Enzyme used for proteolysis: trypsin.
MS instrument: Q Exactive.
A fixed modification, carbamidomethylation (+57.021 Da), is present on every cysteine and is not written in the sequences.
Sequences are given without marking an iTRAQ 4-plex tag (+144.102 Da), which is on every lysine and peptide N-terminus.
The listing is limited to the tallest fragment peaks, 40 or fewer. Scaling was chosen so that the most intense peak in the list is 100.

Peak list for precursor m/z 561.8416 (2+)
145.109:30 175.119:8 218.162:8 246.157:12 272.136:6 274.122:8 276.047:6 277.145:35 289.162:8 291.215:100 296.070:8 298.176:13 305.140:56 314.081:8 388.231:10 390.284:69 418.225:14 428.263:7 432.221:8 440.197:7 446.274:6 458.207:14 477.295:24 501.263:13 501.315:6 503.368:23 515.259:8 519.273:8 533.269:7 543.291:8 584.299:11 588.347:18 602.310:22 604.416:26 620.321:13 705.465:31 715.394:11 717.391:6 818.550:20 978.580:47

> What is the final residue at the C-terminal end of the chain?
Lysine (K).

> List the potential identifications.
CLTTIVK (prob. 99%)

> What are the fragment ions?
145.109 (whole tag), 277.145 (a(1)), 291.215 (y(1)), 305.140 (b(1)), 390.284 (y(2)), 418.225 (b(2)), 501.263 (b(3)-H2O), 503.368 (y(3)), 519.273 (b(3)), 602.310 (b(4)-H2O), 604.416 (y(4)), 620.321 (b(4)), 705.465 (y(5)), 715.394 (b(5)-H2O), 818.550 (y(6))